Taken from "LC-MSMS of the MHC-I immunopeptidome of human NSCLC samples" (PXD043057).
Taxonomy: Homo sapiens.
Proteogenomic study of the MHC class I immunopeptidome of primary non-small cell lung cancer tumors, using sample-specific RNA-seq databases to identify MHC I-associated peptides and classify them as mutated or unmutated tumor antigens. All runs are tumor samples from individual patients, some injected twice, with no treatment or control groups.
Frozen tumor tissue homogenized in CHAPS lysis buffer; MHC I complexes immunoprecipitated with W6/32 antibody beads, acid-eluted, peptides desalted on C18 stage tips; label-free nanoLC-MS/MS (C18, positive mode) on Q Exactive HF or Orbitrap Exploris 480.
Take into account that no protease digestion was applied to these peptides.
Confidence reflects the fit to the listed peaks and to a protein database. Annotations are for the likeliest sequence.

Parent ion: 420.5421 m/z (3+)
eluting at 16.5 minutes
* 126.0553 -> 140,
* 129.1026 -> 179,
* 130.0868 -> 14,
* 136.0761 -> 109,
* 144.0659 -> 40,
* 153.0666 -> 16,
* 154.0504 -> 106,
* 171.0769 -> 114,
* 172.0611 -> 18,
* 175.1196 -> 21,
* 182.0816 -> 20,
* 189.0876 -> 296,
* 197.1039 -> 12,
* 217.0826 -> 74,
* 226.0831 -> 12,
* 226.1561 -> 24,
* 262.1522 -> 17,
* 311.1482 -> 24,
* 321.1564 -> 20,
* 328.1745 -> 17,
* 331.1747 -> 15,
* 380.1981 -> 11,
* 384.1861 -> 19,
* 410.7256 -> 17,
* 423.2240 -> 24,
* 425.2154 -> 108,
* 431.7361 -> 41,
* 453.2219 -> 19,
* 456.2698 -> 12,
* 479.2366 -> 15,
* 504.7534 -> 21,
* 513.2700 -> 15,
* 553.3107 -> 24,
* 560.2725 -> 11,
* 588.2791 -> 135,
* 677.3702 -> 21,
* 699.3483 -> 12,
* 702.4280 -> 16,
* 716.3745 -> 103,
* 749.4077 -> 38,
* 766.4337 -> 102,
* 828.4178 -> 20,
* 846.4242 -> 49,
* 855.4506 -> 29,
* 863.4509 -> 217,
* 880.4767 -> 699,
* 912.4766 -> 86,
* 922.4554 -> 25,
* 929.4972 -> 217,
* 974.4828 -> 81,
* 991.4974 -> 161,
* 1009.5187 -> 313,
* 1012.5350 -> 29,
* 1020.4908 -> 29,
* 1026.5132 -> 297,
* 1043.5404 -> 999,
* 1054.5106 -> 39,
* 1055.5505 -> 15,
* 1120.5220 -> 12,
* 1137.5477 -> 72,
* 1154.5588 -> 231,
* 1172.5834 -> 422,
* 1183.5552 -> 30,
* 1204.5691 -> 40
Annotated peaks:
- 136.0761: Y immonium
- 182.0816: y1
- 189.0876: a2
- 217.0826: b2
- 321.1564: y2-NH3
- 328.1745: int NGR
- 425.2154: y3
- 456.2698: int NGRK
- 513.2700: y8-H2O++
- 588.2791: y4
- 699.3483: y5-NH3
- 716.3745: y5
- 855.4506: y6-NH3
- 912.4766: y7-NH3
- 929.4972: y7
- 1026.5132: y8-NH3
- 1043.5404: y8
- 1172.5834: y9
Call: SENGRKYSRY (0.99)
PTMs: none
Formula: C53H82N18O18
Explained intensity: 48%
Bonds covered: 7 of 9
Order not fixed by the main ion series: G4-R5, S8-R9